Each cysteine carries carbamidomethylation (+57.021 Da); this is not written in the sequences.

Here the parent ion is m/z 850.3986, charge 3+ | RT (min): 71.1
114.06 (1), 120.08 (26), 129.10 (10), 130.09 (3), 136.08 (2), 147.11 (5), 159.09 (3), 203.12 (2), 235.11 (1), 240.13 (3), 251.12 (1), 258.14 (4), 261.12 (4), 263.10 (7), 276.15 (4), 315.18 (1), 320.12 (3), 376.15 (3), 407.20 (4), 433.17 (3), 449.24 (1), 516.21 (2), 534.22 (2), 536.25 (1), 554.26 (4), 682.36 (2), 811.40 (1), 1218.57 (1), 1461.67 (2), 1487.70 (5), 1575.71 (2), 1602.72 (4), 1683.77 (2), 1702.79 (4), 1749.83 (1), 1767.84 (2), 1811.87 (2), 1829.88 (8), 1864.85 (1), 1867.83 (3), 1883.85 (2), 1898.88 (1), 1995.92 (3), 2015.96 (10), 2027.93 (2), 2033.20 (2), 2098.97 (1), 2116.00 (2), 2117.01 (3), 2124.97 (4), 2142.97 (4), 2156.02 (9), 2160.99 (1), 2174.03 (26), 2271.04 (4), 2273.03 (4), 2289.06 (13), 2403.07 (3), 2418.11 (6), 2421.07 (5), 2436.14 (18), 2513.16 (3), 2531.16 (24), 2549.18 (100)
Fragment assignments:
- y1 +K, 147.11
- y2 +E, 276.15
- y3 +M, 407.20
- y4 +F, 554.26
- y5 +K, 682.36
- y6 +E, 811.40
- y11, 1487.70
- y12 +D, 1602.72
- y14 +KV, 1829.88
- y15 +W, 2015.96
- y16 +T, 2117.01
- y17 +G, 2174.03
- y18 +D, 2289.06
- y19 +F, 2436.14
- b1 +(+42.01)-A, 114.06
- b2 +F, 261.12
- b3 +D, 376.15
- b4 +G, 433.17
- b5 +T, 534.22
- b10, 1218.57
- b12 +NE, 1461.67
- b13 +N, 1575.71
- b15 +YE, 1867.83
- b16 +K, 1995.92
- b17 +F, 2142.97
- b19 +ME, 2403.07
- y1-H2O, 129.10
- y1-NH3, 130.09
- y2-H2O, 258.14
- y4-H2O, 536.25
- y13-H2O, 1683.77
- y14-H2O, 1811.87
- y17-H2O, 2156.02
- y18-H2O, 2271.04
- y19-H2O, 2418.11
- b5-H2O, 516.21
- b17-H2O, 2124.97
- precursor, 2549.18
- int. FD-CO, 235.11
- int. FD, 263.10
- int. WK, 315.18
- int. FDG, 320.12
- F immonium, 120.08
- Y immonium, 136.08
- W immonium, 159.09
Putative peptide: (+42.01)-AFDGTWKVDRNENYEKFMEK [0.99]
PTMs: acetylation on the N-terminus
Formula: C114H165N29O36S
Calculated mass: 2548.1693 Da
Bond coverage: 17 of 19
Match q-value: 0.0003
Protein match: Fatty acid-binding protein, intestinal (Fabp2, P55050)
Species: Mus musculus
Precursor neutral mass: 2548.174 Da

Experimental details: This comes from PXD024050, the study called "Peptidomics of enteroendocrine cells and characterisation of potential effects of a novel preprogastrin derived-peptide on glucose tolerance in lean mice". Biological source: Mus musculus. Note that the peptides were measured with no protease digestion. The mass spectrometer was Q Exactive.